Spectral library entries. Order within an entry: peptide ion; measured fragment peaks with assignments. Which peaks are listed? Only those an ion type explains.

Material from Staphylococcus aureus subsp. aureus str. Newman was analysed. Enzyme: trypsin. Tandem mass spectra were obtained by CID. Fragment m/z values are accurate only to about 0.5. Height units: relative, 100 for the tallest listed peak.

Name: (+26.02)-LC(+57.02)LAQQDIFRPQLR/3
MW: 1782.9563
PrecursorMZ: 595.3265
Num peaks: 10
272.13 6 a2
300.09 9 b2
413.23 6 b3
414.31 1 b3 13C
465.47 6 y7²⁺
522.93 2 y8²⁺
587.03 8 y9²⁺
651.13 15 y10²⁺
686.65 51 y11²⁺
743.22 100 y12²⁺
Confidence: probable, 90%

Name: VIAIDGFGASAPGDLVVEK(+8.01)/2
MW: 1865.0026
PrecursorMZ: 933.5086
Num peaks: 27
383.21 6 y3
482.33 4 y4
595.46 6 y5
688.57 5 a7
716.38 7 b7
767.57 4 y7
773.56 6 b8
844.68 16 b9
845.72 4 b9 13C
864.52 100 y8
865.52 49 y8 13C
984.63 21 b11-H2O
985.51 7 b11-H2O 13C
1002.56 16 b11
1003.70 8 b11 13C
1022.58 48 y10
1023.63 17 y10 13C
1093.77 18 y11
1094.63 12 y11 13C
1132.60 5 y12-H2O
1150.63 47 y12
1151.69 27 y12 13C
1297.79 7 y13
1354.75 13 y14
1469.88 18 y15
1470.95 13 y15 13C
1483.78 6 b16
Confidence: confident, 99%

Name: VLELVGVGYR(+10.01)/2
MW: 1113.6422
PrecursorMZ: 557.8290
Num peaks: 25
185.19 19 y1 or a2
213.18 19 b2
324.31 3 b3-H2O
342.28 19 b3
348.25 18 y2
405.28 52 y3
427.42 5 a4
455.25 61 b4
504.38 23 y4
508.42 8 y9²⁺
526.43 37 a5
536.43 14 b5-H2O
543.35 12 y5-H2O
548.91 14 precursor-H2O²⁺
561.41 3 y5
593.49 3 b6-H2O
611.47 19 b6
660.56 68 y6
710.58 37 b7
711.59 4 b7 13C
767.53 16 b8
773.55 36 y7
902.62 100 y8
930.68 7 b9
1015.76 3 y9
Confidence: confident, 99%

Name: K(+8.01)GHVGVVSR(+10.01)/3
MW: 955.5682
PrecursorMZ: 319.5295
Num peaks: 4
293.71 59 b6²⁺
331.28 23 b3
371.30 100 y3
527.43 53 y5
Confidence: probable, 95%